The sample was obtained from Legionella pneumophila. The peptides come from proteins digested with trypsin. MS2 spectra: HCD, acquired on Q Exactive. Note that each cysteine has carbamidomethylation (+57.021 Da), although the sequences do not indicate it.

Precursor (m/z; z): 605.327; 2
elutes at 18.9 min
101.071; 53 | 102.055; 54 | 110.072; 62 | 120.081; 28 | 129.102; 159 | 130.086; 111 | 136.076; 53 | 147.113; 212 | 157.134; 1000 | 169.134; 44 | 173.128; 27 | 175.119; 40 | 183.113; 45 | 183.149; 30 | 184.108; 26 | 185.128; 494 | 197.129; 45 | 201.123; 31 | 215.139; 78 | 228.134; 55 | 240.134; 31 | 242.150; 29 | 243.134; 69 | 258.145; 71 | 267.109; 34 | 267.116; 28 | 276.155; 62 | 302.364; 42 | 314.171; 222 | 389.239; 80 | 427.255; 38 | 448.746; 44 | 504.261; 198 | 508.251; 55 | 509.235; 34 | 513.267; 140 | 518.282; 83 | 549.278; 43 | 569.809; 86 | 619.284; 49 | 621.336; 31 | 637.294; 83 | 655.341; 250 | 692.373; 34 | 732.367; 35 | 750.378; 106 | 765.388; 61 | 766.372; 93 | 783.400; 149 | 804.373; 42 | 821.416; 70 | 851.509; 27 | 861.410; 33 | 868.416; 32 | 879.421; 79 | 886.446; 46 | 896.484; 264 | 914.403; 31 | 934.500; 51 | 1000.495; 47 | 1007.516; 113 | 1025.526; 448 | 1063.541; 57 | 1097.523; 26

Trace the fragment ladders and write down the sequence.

Charge 2+ and m/z 605.327 put the neutral mass of the precursor at 1208.639 Da.

Stepping through the y ions from the C-terminus, beginning from water plus a proton (19.018):
y1 147.113: +128.095 = K
y2 276.155: +129.042 = E
y3 389.239: +113.084 = L/I
y4 518.282: +129.043 = E
y5 655.341: +137.059 = H
y6 783.400: +128.059 = Q
y7 896.484: +113.084 = L/I
y8 1025.526: +129.042 = E
Last y ion to whole peptide (MH+): 184.12 = a gap (could be A + L/I, in either order)

b series, N-terminal end first, starting from the mass of a proton (1.007):
b2 185.128: +184.121 = a gap (could be A + L/I, in either order)
b3 314.171: +129.043 = E
b4 427.255: +113.084 = L/I
b6 692.373: +265.118 = a gap (could be H + Q, in either order)
b7 821.416: +129.043 = E
b8 934.500: +113.084 = L/I
b9 1063.541: +129.041 = E
From the last b ion to the whole peptide (MH+, less water): 128.10 = K

Combined: [184.121 Da]ELQHELEK. These steps give only the mass of each gap. I and L are not distinguished.

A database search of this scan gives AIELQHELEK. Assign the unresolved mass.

The gap of 184.121 is AI, calculated 184.121.
The whole peptide comes to 1208.640 Da, against 1208.639 measured.

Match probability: 99%
Peak assignments:
157.134  a(2)
185.128  b(2)
1025.526  y(8)
896.484  y(7)
655.341  y(5)
314.171  b(3)
147.113  y(1)
504.261  y(8)-18^2
129.102  y(1)-18
783.400  y(6)
513.267  y(8)^2
1007.516  y(8)-18
130.086  y(1)-17
766.372  y(6)-17
569.809  y(9)^2
518.282  y(4)
389.239  y(3)
215.139  internal-IE-28
258.145  y(2)-18
821.416  b(7)
243.134  internal-IE
276.155  y(2)
110.072  immonium H
765.388  y(6)-18
1063.541  b(9)
508.251  internal-ELQH
102.055  immonium E
101.071  immonium Q
934.500  b(8)
448.746  y(7)^2
427.255  b(4)
509.235  internal-HELE
692.373  b(6)
267.109  internal-HE
242.150  internal-LQ